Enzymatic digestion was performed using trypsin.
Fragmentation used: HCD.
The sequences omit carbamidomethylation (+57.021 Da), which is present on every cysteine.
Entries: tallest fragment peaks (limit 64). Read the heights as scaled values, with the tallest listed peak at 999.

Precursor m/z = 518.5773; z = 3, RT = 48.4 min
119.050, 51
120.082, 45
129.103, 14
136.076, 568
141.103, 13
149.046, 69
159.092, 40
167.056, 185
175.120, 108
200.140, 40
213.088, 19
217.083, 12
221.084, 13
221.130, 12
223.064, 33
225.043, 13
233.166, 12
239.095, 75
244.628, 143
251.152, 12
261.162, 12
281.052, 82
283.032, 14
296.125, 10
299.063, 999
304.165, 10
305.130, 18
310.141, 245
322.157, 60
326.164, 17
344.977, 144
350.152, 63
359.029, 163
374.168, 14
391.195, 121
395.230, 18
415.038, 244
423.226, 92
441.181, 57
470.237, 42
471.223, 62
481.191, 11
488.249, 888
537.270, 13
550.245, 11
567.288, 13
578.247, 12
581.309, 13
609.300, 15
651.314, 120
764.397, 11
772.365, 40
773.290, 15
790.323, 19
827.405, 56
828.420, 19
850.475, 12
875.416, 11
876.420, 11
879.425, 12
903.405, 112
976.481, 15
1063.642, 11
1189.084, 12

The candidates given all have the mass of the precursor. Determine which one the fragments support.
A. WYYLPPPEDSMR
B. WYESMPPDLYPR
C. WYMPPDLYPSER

C

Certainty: secure, 99%
Explained peaks: 136.076 -> imm(Y), 159.092 -> imm(W), 175.120 -> y1, 213.088 -> int PD, 217.083 -> int SE, 244.628 -> y4^2, 304.165 -> y2, 310.141 -> int PPD, 322.157 -> a2, 326.164 -> y5^2, 350.152 -> b2, 374.168 -> y3-NH3, 391.195 -> y3, 423.226 -> int PPDL, 441.181 -> int MPPD, 470.237 -> y4-H2O, 471.223 -> y4-NH3, 481.191 -> b3, 488.249 -> y4, 537.270 -> y9^2, 578.247 -> b4, 651.314 -> y5, 764.397 -> y6, 790.323 -> b6, 875.416 -> a7, 876.420 -> a7 iso1, 879.425 -> y7, 903.405 -> b7, 976.481 -> y8